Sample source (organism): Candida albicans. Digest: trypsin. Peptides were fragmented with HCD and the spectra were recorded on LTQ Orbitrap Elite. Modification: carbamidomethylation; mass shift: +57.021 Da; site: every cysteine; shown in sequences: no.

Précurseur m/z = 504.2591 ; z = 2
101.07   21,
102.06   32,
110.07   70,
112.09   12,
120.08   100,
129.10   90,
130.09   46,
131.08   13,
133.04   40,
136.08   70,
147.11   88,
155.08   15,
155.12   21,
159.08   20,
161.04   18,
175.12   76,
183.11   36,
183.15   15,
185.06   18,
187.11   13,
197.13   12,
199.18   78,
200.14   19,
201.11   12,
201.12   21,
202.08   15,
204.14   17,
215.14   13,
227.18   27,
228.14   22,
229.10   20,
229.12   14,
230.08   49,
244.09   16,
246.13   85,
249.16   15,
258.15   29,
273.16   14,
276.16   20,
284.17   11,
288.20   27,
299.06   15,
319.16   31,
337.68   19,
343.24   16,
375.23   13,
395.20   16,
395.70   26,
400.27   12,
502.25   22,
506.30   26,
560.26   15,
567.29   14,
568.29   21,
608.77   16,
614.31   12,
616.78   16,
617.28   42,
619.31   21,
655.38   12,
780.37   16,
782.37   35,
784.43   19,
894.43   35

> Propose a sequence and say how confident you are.
INEEFVEK (almost certain, 99%)

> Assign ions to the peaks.
* 102.06 = E immonium
* 120.08 = F immonium
* 129.10 = y1-H2O
* 130.09 = y1-NH3
* 147.11 = y1
* 200.14 = a2
* 228.14 = b2
* 258.15 = y2-H2O
* 276.16 = y2
* 375.23 = y3
* 780.37 = y6
* 894.43 = y7

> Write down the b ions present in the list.
b2.

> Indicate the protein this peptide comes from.
Small ribosomal subunit protein mS29 (CAALFM_C602370CA, A0A1D8PPW1), residues 149 to 156.

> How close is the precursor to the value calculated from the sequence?
Calculated m/z 504.2558 implies an error of +6.5 ppm.